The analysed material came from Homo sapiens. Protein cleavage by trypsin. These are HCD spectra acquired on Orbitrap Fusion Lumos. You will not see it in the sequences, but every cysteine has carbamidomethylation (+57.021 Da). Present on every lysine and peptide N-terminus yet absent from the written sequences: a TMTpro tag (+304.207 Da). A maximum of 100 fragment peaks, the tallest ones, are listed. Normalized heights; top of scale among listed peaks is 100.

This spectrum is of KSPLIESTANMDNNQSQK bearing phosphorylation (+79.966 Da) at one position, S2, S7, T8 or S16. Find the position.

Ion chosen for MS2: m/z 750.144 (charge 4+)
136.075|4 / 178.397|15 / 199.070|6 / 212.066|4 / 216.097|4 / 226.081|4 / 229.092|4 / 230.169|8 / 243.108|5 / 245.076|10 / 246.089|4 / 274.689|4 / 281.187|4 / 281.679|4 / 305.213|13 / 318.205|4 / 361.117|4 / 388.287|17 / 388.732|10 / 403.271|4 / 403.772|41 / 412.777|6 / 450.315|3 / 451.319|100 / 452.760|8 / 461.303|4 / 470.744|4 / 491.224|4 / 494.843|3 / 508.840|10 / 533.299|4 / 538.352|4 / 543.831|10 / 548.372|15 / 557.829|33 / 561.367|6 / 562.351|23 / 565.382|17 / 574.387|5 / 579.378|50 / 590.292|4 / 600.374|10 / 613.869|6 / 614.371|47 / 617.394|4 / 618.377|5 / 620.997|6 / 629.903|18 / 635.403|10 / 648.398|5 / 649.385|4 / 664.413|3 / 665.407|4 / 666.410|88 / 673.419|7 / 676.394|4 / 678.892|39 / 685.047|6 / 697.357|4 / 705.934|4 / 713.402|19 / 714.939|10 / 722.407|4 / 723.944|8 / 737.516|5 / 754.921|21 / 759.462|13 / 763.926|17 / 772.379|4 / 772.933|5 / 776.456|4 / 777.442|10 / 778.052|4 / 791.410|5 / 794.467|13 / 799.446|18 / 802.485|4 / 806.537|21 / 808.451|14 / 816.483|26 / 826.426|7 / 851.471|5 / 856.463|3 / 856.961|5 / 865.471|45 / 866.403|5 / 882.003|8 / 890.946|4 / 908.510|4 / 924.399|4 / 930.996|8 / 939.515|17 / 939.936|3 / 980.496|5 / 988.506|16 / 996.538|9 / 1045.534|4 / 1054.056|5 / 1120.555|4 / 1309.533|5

When tested against b4++ at 557.829, b5++ at 614.371 and b6++ at 678.892, the placement at S2 holds and the placement at S7 does not. b4++ at 557.829, b5++ at 614.371 and b6++ at 678.892 can be matched with the modification on S2, but not with it on T8. The evidence from b5++ at 614.371, y3+ at 666.410 and b10++ at 865.471 fits S2 and not S16. The modification is on S2: KS[+79.9663]PLIESTANMDNNQSQK.

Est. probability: 0.99
Explained peaks: 451.319 y1+, 579.378 y2+, 666.410 y3+, 794.467 y4+, 908.510 y5+, 737.516 b1+, 452.760 b2++, 557.829 b4++, 614.371 b5++, 678.892 b6++, 722.407 b7++, 772.933 b8++, 808.451 b9++, 865.471 b10++, 930.996 b11++, 988.506 b12++, 1045.534 b13++, 561.367 y2-H2O+, 562.351 y2-NH3+, 281.679 y2-NH3++, 648.398 y3-H2O+, 649.385 y3-NH3+, 776.456 y4-H2O+, 777.442 y4-NH3+, 388.732 y4-H2O++, 1120.555 y7-NH3+, 806.537 b2-H3PO4+, 403.772 b2-H3PO4++, 508.840 b4-H3PO4++, 565.382 b5-H3PO4++, 629.903 b6-H3PO4++, 673.419 b7-H3PO4++, 713.402 b7-H2O++, 723.944 b8-H3PO4++, 763.926 b8-H2O++, 759.462 b9-H3PO4++, 799.446 b9-H2O++, 816.483 b10-H3PO4++, 856.463 b10-H2O++, 856.961 b10-NH3++, 882.003 b11-H3PO4++, 939.515 b12-H3PO4++, 996.538 b13-H3PO4++, 216.097 int(QS), 229.092 int(NN), 243.108 int(NQ), 246.089 int(NM), 361.117 int(NMD), 491.224 int(S[+79.9663]PLI), 305.213 whole tag